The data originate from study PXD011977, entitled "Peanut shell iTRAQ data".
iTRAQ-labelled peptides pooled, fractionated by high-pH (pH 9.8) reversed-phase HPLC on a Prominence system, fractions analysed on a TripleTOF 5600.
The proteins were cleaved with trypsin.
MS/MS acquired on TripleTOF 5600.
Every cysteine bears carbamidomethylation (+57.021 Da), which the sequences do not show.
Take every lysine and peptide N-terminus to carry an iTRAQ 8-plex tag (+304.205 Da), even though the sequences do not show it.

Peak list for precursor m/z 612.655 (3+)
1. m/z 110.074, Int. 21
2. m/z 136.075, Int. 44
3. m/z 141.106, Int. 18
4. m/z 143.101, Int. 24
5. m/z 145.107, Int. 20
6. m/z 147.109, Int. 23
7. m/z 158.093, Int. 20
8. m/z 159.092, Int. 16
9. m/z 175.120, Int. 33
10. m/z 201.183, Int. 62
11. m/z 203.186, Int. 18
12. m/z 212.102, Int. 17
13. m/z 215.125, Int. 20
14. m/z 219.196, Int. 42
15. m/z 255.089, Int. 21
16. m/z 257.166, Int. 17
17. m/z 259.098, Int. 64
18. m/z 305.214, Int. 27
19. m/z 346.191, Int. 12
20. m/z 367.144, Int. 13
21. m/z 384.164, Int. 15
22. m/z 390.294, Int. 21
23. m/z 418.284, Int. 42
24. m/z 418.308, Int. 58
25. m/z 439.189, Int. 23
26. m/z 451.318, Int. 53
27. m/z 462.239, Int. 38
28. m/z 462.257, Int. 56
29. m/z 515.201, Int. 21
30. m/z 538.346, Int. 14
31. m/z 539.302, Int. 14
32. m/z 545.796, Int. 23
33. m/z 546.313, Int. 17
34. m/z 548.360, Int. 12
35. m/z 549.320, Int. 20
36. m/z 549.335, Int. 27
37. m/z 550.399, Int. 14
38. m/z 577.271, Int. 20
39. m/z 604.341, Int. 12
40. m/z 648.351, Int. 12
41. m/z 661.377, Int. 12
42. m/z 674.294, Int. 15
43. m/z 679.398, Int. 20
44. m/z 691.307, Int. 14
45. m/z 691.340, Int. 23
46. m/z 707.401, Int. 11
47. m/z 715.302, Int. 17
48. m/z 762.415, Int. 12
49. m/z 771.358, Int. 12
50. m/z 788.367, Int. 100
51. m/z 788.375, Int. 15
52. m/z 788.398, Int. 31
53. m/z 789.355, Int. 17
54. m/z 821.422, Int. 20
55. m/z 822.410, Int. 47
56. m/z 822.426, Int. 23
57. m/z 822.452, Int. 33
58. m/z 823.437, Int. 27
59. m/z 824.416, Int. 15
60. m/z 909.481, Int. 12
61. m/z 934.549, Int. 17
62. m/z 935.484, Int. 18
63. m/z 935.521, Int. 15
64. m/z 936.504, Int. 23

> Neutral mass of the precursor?
1834.943 Da = 3 × (m/z − 1.00728).

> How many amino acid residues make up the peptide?
The peptide has 14 residues.

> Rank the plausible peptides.
LMTGDLIPNDGMVR (99%)

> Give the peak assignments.
158.093 [y1-NH3], 175.120 [y1], 257.166 [y2-NH3], 305.214 [cleaved tag], 390.294 [a1], 462.257 [y4], 549.335 [b2], 577.271 [y5], 674.294 [y6-NH3], 691.307 [y6], 707.401 [b4], 771.358 [y7-NH3], 788.375 [y7], 822.426 [b5], 935.521 [b6]

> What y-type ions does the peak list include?
y1, y4, y5, y6 and y7.

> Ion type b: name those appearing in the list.
b2, b4, b5 and b6.

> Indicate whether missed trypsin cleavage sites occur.
No missed cleavages.

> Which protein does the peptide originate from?
ABC transporter domain-containing protein (Ahy_B03g068566, A0A445AAB0), residues 459 to 472; it is shared, with other genes numbering 1.